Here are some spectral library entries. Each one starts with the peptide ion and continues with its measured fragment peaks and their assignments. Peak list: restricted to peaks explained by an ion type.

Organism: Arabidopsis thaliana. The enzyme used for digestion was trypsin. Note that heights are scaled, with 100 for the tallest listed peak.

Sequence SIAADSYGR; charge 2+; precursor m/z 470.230
x=739.335, h=100, ann=y7
x=173.128, h=68, ann=a2
x=668.299, h=25, ann=y6
x=482.234, h=23, ann=y4
x=201.124, h=20, ann=b2
x=597.259, h=19, ann=y5
x=272.158, h=6, ann=b3
x=244.166, h=3, ann=a3
x=175.118, h=3, ann=y1
x=143.081, h=1, ann=int. AA
x=215.113, h=1, ann=y2-NH3
x=378.175, h=1, ann=y3-NH3
x=158.092, h=1, ann=y1-NH3
x=395.203, h=1, ann=y3
Est. probability: 99%

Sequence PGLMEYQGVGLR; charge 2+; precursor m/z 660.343
x=1052.514, h=100, ann=y9
x=921.475, h=86, ann=y8
x=792.430, h=75, ann=y7
x=1222.619, h=74, ann=y11
x=155.081, h=55, ann=b2
x=268.164, h=51, ann=b3
x=501.314, h=31, ann=y5
x=1165.601, h=30, ann=y10
x=629.371, h=25, ann=y6
x=345.224, h=13, ann=y3
x=528.245, h=11, ann=b5
x=175.118, h=10, ann=y1
x=903.461, h=9, ann=y8-H2O
x=371.209, h=9, ann=a4
x=399.204, h=8, ann=b4
x=240.170, h=7, ann=a3
x=261.089, h=5, ann=int. ME
x=500.252, h=5, ann=a5
x=612.345, h=4, ann=y6-NH3
x=652.335, h=3, ann=prec-NH3++ iso1
x=444.292, h=2, ann=y4
x=217.136, h=2, ann=int. LM-CO
x=328.197, h=2, ann=y3-NH3
x=349.151, h=2, ann=int. YQG
x=651.831, h=2, ann=prec-NH3++
x=691.316, h=2, ann=b6
x=143.117, h=2, ann=int. GL-CO
x=374.173, h=1, ann=int. LME
x=158.091, h=1, ann=y1-NH3
x=171.112, h=1, ann=int. GL
x=245.129, h=1, ann=int. LM
Est. probability: 99%

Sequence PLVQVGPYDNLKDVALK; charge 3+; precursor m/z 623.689
x=211.143, h=100, ann=b2
x=183.149, h=97, ann=a2
x=666.859, h=95, ann=y12++
x=1332.717, h=65, ann=y12
x=771.912, h=57, ann=y14-NH3++
x=716.393, h=55, ann=y13++
x=228.134, h=48, ann=int. VQ
x=638.349, h=46, ann=y11++
x=438.269, h=45, ann=b4
x=310.211, h=31, ann=b3
x=1275.698, h=31, ann=y11
x=673.420, h=29, ann=y6
x=1015.568, h=28, ann=y9
x=829.955, h=28, ann=y15++
x=430.298, h=25, ann=y4
x=900.555, h=25, ann=y8
x=147.112, h=24, ann=y1
x=1431.793, h=23, ann=y13
x=537.337, h=21, ann=b5
x=260.195, h=20, ann=y2
x=545.332, h=16, ann=y5
x=200.138, h=16, ann=int. VQ-CO
x=433.169, h=15, ann=int. GPYD
x=594.359, h=14, ann=b6
x=341.218, h=14, ann=int. LVQ
x=1178.637, h=13, ann=y10
x=331.234, h=13, ann=y3
x=786.510, h=12, ann=y7
x=527.319, h=10, ann=y5-H2O
x=376.150, h=10, ann=int. PYD
x=286.138, h=10, ann=int. DVA
x=780.421, h=8, ann=y14++
x=969.503, h=8, ann=b9
x=720.383, h=7, ann=b13++
x=410.277, h=4, ann=a4
x=155.082, h=4, ann=int. GP
Est. probability: 99%

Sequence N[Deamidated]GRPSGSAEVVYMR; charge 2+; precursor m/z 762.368
x=704.850, h=100, ann=y13++
x=1195.576, h=38, ann=y11
x=753.851, h=33, ann=prec-NH3++
x=175.118, h=14, ann=y1
x=329.154, h=12, ann=b3
x=857.370, h=9, ann=b9
x=1055.506, h=7, ann=b11
x=598.288, h=7, ann=y11++
x=956.435, h=5, ann=b10
x=667.353, h=5, ann=y5
x=1349.605, h=5, ann=b13
x=1011.489, h=5, ann=y9
x=312.127, h=4, ann=b3-NH3
x=1218.565, h=4, ann=b12
x=1098.519, h=4, ann=y10
x=289.131, h=4, ann=y2-NH3
x=452.193, h=4, ann=y3-NH3
x=796.400, h=2, ann=y6
x=867.433, h=1, ann=y7
x=158.092, h=1, ann=y1-NH3
x=568.288, h=1, ann=y4
x=214.128, h=1, ann=int. GR
x=145.060, h=1, ann=a2
Est. probability: 99%